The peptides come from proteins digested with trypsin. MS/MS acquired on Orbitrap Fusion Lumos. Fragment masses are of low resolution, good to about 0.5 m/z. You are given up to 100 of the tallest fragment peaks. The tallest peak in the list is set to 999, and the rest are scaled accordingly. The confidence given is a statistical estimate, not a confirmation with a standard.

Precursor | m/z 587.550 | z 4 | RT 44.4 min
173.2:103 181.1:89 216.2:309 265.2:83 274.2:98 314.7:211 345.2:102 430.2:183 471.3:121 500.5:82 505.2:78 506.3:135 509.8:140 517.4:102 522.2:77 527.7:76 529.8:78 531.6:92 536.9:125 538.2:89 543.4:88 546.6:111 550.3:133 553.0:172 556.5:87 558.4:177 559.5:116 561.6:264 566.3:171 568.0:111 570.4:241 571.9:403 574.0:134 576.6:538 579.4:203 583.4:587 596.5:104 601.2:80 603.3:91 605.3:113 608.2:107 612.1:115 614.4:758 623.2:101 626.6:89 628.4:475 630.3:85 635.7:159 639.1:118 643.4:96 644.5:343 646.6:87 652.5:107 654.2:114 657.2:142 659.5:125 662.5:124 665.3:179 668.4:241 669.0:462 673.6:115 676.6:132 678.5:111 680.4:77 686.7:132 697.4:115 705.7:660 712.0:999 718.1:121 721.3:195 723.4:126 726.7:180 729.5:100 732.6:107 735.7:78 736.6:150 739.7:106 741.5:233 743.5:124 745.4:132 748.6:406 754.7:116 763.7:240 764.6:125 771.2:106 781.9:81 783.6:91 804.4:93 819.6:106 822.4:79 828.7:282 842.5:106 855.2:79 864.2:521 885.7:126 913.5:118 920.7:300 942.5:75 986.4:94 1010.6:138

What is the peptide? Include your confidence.
SQEYLAEDGKESPATLPKEVR - 99%

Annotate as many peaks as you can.
b2 = 216.2 | y2 = 274.2 | b3 = 345.2 | b10²⁺ = 561.6 | y16³⁺ = 576.6 | prec-H2O⁴⁺ = 583.4 | b5-H2O = 603.3 | y5 = 628.4 | b13²⁺ = 718.1 | y6 = 741.5 | y15²⁺ = 828.7 | y7 = 842.5 | y16-H2O²⁺ = 855.2 | y16²⁺ = 864.2 | y8 = 913.5 | y17²⁺ = 920.7 | y9 = 1010.6